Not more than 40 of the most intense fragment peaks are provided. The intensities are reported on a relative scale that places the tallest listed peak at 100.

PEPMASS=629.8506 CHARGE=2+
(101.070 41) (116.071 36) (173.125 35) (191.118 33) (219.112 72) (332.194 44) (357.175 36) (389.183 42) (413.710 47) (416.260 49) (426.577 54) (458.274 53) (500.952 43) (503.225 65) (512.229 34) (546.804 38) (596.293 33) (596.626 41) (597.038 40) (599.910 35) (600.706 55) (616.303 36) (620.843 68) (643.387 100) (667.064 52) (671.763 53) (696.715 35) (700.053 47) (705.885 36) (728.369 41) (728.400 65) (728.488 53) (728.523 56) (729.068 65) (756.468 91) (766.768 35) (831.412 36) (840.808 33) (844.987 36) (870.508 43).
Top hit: [Carbamyl]-TLMNLGGLAVAR, tentative
Fragment annotation: b3 389.183 | y4 416.260 | b4 503.225 | b5 616.303 | precursor-18^2 620.843 | y7 643.387 | y8 756.468 | y9 870.508

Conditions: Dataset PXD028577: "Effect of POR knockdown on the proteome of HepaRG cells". The analysed material came from Homo sapiens. Conditions of this sample: strain: HepaRG; material: differentiated HepaRG cells. The protein sample was treated with trypsin for digestion. Instrument = 6550 iFunnel Q-TOF LC/MS.